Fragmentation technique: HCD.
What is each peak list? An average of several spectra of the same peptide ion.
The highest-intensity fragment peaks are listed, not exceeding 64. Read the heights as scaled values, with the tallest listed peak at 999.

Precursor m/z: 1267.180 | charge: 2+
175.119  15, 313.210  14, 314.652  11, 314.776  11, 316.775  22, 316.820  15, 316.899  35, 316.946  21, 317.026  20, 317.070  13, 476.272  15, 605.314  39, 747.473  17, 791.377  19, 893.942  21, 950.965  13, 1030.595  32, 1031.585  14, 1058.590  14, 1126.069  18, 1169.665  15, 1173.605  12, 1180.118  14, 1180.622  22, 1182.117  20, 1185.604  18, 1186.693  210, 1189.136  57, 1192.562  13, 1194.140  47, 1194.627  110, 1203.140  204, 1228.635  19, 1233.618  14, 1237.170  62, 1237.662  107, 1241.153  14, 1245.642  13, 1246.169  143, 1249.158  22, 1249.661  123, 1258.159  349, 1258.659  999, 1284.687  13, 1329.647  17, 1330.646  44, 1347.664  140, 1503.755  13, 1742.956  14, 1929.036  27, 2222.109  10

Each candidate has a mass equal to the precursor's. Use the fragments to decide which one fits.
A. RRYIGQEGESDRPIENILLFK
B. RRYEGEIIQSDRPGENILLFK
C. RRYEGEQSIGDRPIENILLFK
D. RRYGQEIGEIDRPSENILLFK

(B)

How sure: 0.99
Peaks accounted for:
prec-NH3²⁺ 1258.659
prec-H2O²⁺ 1258.159
y(10) 1186.693
b(11) 1347.664
b(20)²⁺ 13C 1194.627
y(20)²⁺ 1189.136
b(20)²⁺ 1194.140
b(11)-NH3 1330.646
b(4) 605.314
y(9) 1030.595
y(17) 1929.036
y(20)-NH3²⁺ 1180.622
b(15)²⁺ 893.942
b(6) 791.377
b(20)-NH3²⁺ 1185.604
b(11)-H2O 1329.647
y(6) 747.473
b(3) 476.272
y(10)-NH3 1169.665
y(15) 1742.956
y(20)-H2O²⁺ 1180.118
b(2) 313.210
y(9) 13C 1031.585
b(12) 1503.755
y(11)-NH3 1284.687
b(16)²⁺ 950.965